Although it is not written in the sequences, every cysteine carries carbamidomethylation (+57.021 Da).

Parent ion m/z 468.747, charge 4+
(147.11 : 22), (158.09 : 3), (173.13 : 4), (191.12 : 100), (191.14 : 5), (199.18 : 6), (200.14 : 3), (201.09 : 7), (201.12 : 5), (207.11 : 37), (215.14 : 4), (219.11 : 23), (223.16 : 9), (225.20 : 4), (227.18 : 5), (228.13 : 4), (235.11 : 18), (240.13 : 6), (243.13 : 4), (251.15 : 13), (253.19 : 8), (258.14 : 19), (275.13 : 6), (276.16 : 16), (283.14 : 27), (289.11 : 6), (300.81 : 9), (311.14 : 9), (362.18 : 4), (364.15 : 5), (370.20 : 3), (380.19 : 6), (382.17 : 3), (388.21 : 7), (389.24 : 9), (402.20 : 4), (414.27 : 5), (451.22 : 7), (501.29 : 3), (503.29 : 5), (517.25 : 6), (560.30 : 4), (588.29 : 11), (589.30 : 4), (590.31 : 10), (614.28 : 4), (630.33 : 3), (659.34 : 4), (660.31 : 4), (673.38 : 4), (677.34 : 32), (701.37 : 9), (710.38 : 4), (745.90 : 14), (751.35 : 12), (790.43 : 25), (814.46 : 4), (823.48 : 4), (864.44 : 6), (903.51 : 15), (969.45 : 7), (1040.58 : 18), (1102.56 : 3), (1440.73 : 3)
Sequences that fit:
  AFYAELHHIISSNLEK (prob. 99%)
Elemental formula: C86H130N22O25; Monoisotopic mass: 1870.9577 Da; Matched intensity: 83%; Bonds covered: 12 of 15; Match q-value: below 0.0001
Explained peaks:
147.11	y1
173.13	IS-CO internal
191.12	a2
199.18	II-CO internal
200.14	NL-CO internal
201.09	AE internal
201.12	IS internal
207.11	YA-CO internal
215.14	EL-CO internal
219.11	b2
223.16	LH-CO internal
227.18	II internal
228.13	NL internal
235.11	YA internal
243.13	EL internal
251.15	LH internal
258.14	y2-H2O
275.13	HH internal
276.16	y2
283.14	FY-CO internal
289.11	SSN internal
311.14	FY internal
362.18	ELH-H2O internal
364.15	YAE internal
380.19	ELH internal
382.17	b3
388.21	LHH internal
389.24	y3
402.20	ISSN internal
501.29	LHHI internal
503.29	y4
517.25	ELHH internal
589.30	b10-H2O++
590.31	y5
659.34	y6-H2O
660.31	y6-NH3
677.34	y6
701.37	y12-H2O++
710.38	y12++
745.90	y13++
790.43	y7
903.51	y8
969.45	b8
1040.58	y9

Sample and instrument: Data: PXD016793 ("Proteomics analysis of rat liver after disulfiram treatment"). Biological source: Rattus norvegicus. Peptides were generated by digestion with trypsin. Fragmentation was carried out by HCD, with Q Exactive as the instrument.